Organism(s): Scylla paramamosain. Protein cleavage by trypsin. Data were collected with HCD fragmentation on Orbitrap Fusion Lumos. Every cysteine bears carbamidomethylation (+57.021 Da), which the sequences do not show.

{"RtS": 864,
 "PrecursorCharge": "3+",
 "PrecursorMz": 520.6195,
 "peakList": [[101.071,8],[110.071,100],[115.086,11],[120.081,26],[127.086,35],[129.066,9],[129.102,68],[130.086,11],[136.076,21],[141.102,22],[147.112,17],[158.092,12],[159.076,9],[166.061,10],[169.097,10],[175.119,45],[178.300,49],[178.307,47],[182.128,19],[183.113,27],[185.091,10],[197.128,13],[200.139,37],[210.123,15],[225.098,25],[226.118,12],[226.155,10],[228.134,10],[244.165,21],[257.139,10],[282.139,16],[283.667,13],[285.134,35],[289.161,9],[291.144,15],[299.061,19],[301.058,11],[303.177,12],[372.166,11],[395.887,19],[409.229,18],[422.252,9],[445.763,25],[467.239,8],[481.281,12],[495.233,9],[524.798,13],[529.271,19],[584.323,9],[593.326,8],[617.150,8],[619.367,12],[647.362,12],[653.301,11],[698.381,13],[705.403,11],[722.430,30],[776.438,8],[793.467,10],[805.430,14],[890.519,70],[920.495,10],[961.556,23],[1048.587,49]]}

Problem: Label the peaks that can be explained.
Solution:
147.112 y1 +K
244.165 y2 +P
722.430 y6
793.467 y7 +A
890.519 y8 +P
445.763 y8^2
961.556 y9 +A
481.281 y9^2
1048.587 y10 +S
524.798 y10^2
593.326 y11^2 +H
395.887 y11^3
228.134 b2 +QV
129.102 y1-18
130.086 y1-17
226.155 y2-18
705.403 y6-17
776.438 y7-17
584.323 y11-18^2
210.123 b2-18
495.233 b4-17
291.144 b5-18^2
653.301 b6-17
101.071 a1
200.139 a2
141.102 AP-28 internal
159.076 SA internal
169.097 AP internal
225.098 HS internal
226.118 PQ internal
257.139 FH-28 internal
285.134 FH internal
372.166 FHS internal
422.252 PAPR internal
647.362 PAPRPQ internal
110.071 immonium H
120.081 immonium F

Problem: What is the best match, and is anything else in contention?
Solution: QVFHSAPAPRPQPK
Posterior probability: 99%